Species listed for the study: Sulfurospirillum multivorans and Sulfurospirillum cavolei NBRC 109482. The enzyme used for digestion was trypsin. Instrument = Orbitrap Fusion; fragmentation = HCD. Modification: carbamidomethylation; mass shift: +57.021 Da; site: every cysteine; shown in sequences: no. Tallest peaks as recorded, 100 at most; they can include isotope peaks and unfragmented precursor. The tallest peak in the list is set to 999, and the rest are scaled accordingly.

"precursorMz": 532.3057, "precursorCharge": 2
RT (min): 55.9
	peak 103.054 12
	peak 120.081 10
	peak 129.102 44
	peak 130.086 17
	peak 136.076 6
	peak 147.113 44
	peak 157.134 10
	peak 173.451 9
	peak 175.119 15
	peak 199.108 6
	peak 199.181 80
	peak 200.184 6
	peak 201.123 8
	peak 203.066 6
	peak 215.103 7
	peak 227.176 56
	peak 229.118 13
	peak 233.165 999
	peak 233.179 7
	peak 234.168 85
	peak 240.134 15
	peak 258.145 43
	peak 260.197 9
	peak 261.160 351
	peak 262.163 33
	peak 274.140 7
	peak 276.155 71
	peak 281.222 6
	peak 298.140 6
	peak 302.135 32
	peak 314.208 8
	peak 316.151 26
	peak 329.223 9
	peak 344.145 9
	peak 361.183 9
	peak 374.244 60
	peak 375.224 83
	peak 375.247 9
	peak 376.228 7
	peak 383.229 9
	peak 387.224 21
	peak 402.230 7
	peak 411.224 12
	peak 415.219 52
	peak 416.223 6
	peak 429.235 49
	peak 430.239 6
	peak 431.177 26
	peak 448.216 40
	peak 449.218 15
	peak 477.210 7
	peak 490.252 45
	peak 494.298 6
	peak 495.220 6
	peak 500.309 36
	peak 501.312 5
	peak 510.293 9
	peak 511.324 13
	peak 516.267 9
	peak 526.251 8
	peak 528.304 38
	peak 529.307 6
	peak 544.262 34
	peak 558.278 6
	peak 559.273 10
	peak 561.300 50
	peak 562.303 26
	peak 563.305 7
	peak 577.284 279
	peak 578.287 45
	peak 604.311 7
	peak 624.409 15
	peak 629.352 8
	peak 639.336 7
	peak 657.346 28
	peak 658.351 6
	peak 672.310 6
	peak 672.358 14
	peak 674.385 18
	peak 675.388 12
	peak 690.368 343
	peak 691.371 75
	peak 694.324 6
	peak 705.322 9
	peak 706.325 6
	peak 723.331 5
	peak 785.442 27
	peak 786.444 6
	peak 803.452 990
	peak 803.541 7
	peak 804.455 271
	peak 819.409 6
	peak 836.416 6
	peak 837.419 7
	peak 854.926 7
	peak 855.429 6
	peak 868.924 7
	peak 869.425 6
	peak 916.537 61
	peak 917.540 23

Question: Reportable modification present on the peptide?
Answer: None.

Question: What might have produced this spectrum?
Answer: FILLSDVEK - firm, 99%

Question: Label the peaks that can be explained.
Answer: 120.08: imm. F, 129.10: y1-H2O, 130.09: y1-NH3, 147.11: y1, 199.18: int. IL-CO, 200.18: int. IL-CO M+1, 201.12: int. LS, 203.07: int. SD, 215.10: int. DV, 227.18: int. IL, 229.12: int. VE, 233.17: a2, 234.17: a2 M+1, 258.15: y2-H2O, 261.16: b2, 262.16: b2 M+1, 276.16: y2, 298.14: int. LSD-H2O, 302.14: int. SDV, 314.21: int. LLS, 316.15: int. LSD, 344.15: int. DVE, 374.24: b3, 375.22: y3, 375.25: b3 M+1, 376.23: y3 M+1, 402.23: y7²⁺, 415.22: int. LSDV, 416.22: int. LSDV M+1, 429.24: int. LLSD, 430.24: int. LLSD M+1, 431.18: int. SDVE, 490.25: y4, 559.27: y5-H2O, 577.28: y5, 578.29: y5 M+1, 672.36: y6-H2O, 690.37: y6, 691.37: y6 M+1, 785.44: y7-H2O, 786.44: y7-H2O M+1, 803.45: y7, 804.46: y7 M+1, 916.54: y8, 917.54: y8 M+1

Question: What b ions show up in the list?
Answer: b2 and b3.

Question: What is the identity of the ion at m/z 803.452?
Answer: The ion y7 accounts for m/z 803.452: the last 7 residues (LLSDVEK), charge 1+.

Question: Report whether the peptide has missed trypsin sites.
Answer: Missed sites: 0.